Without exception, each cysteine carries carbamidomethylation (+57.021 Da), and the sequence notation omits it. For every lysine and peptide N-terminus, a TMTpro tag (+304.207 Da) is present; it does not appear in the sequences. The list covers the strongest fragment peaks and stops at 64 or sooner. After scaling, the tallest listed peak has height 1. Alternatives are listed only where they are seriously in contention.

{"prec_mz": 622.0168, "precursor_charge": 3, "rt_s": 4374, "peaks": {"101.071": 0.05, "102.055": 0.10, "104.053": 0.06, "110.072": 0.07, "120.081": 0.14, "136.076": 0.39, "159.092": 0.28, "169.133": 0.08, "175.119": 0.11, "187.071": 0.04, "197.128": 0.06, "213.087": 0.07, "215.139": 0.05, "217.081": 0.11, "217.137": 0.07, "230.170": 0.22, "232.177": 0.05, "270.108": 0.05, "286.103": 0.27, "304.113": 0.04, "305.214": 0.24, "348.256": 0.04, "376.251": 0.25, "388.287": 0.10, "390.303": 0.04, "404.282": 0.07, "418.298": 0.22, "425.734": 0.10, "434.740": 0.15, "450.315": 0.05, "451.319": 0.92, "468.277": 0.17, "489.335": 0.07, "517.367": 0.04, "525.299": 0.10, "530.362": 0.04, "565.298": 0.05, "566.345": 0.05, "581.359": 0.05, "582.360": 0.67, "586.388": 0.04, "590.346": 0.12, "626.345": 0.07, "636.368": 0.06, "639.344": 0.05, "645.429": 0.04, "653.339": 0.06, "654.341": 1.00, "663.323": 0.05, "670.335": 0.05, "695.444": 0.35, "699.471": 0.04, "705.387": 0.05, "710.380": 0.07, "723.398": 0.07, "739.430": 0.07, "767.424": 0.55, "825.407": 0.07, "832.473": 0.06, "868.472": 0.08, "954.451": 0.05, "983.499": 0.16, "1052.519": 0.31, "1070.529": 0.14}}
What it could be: {"YGEITDSVIMK": 0.99}
Precursor mass error: -1.2 ppm; Share of listed intensity explained: 64%; Cleavages seen: 10 of 10; Neutral mass: 1863.029 Da
What each peak is: [(451.32, "y1+"), (582.36, "y2+"), (695.44, "y3+"), (468.28, "b1+"), (525.30, "b2+"), (654.34, "b3+"), (767.42, "b4+"), (868.47, "b5+"), (983.50, "b6+"), (1070.53, "b7+"), (1052.52, "b7-H2O+"), (626.35, "a3+"), (739.43, "a4+"), (187.07, "GE internal"), (197.13, "IT-H2O internal"), (215.14, "IT internal"), (217.08, "TD internal"), (286.10, "TDS-H2O internal"), (304.11, "TDS internal"), (102.06, "Imm-E"), (104.05, "Imm-M"), (136.08, "Imm-Y"), (305.21, "cleaved tag")]

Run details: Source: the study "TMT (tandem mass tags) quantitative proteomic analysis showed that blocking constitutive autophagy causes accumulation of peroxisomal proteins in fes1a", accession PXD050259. Biological source: Arabidopsis thaliana. Conditions of this sample: material: seedlings; medium: MS solid medium. The peptides come from proteins digested with trypsin. Setup: Q Exactive HF, HCD.